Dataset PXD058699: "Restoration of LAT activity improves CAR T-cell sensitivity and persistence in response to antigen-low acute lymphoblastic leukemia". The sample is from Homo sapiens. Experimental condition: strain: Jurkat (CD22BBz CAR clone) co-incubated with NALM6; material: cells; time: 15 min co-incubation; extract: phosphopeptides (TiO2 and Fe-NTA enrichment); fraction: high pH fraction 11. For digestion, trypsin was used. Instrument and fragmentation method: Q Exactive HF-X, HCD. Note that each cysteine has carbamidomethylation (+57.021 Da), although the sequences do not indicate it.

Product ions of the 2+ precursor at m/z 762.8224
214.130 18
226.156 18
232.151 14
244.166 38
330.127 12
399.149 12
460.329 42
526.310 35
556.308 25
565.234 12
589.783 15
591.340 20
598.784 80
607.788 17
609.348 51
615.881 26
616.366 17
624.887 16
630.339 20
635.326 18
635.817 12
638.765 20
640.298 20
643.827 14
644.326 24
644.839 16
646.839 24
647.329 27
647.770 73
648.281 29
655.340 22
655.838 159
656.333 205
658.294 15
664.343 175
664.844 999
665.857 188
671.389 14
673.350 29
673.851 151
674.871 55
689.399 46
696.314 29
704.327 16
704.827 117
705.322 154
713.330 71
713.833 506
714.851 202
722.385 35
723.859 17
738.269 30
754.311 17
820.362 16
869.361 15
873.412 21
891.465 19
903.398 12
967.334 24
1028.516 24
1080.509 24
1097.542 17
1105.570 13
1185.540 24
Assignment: S(ph)R(+6)S(ph)HSDNDR(+6)FK(+4) - 99%
Calculated mass: 1523.6260 Da; Mass error: +2.8 ppm; Cleavages seen: 5 of 10; Source protein: Serine/arginine-rich splicing factor 10 (SRSF10, O75494); Protein's organism: Homo sapiens
Matched peaks: 232.151 -> b2-H3PO4; 330.127 -> b2; 399.149 -> b3-H3PO4; 460.329 -> y3; 565.234 -> b9-H3PO4²⁺; 630.339 -> y10-H3PO4²⁺; 638.765 -> b10-H3PO4²⁺; 671.389 -> y5-H2O; 689.399 -> y5; 713.833 -> prec-H3PO4²⁺; 738.269 -> b6-H3PO4; 754.311 -> prec-NH3²⁺; 891.465 -> y7; 967.334 -> b8-H3PO4; 1028.516 -> y8; 1097.542 -> y9-H3PO4